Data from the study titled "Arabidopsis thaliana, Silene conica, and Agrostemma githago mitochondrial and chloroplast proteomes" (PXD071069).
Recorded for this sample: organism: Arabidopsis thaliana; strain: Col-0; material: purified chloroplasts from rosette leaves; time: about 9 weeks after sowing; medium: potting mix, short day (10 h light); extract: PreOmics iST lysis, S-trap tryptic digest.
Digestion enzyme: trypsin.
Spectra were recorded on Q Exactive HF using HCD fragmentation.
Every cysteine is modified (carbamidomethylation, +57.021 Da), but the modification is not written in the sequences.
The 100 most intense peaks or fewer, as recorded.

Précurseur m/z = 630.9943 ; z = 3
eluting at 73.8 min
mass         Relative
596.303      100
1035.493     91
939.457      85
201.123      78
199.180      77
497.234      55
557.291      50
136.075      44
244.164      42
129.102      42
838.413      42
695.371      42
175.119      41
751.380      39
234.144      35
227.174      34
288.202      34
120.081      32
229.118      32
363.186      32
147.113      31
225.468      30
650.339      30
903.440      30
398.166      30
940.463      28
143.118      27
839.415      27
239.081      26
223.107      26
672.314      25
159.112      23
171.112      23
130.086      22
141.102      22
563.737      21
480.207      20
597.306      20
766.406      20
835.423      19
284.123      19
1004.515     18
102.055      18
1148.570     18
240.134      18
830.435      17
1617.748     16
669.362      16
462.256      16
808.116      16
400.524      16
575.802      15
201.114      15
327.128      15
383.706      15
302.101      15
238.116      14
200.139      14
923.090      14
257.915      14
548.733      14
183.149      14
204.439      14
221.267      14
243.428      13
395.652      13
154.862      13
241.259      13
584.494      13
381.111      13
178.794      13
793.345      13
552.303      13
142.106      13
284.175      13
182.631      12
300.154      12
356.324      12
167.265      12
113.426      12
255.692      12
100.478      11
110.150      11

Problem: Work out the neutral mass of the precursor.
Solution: 1889.961 Da, obtained as 3 × (m/z − 1.00728).

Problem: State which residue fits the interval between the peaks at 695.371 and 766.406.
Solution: Peak-to-peak difference 71.035; matches alanine (A), residue mass 71.037.

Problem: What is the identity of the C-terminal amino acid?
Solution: Lysine, written K.

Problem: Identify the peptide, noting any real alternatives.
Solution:
1. NPDAVVVASVTSTSTVESK (prob. 99%)

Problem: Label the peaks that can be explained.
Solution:
102.055,imm E
129.102,y1-H2O
130.086,y1-NH3
147.113,y1
234.144,y2
284.123,int. PDA
327.128,b3
363.186,y3
398.166,b4
462.256,y4
480.207,b5-NH3
497.234,b5
596.303,b6
597.306,b6 isotope
650.339,y6
695.371,b7
751.380,y7
766.406,b8
835.423,b9-H2O
838.413,y8
839.415,y8 isotope
939.457,y9
940.463,y9 isotope

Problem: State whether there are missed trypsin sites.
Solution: The peptide contains none.

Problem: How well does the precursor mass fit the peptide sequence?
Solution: m/z calculated: 630.9933. Resulting error: +1.5 ppm.